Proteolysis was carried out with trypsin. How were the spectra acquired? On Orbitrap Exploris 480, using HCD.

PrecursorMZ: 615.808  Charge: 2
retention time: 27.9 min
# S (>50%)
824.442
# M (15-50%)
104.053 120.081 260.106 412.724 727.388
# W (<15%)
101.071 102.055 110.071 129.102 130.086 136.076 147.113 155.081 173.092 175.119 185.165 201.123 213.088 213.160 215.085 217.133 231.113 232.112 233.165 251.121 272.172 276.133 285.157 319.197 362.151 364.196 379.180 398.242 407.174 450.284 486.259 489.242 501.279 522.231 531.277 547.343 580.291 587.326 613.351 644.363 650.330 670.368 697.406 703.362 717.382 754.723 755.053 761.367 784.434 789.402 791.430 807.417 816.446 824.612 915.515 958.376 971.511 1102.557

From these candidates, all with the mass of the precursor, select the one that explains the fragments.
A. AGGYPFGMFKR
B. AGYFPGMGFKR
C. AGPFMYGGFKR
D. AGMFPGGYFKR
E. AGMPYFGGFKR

D = AGMFPGGYFKR.

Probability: 99%
Ions assigned: 101.071: a2, 104.053: immonium M, 120.081: immonium F, 136.076: immonium Y, 155.081: internal PG, 175.119: y1, 232.112: a3, 260.106: b3, 364.196: y6^2, 379.180: a4, 407.174: b4, 412.724: y7^2, 450.284: y3, 486.259: y8^2, 522.231: internal PGGYF, 580.291: y10^2, 613.351: y4, 650.330: internal PGGYFK, 670.368: y5, 727.388: y6, 807.417: y7-NH3, 824.442: y7, 971.511: y8, 1102.557: y9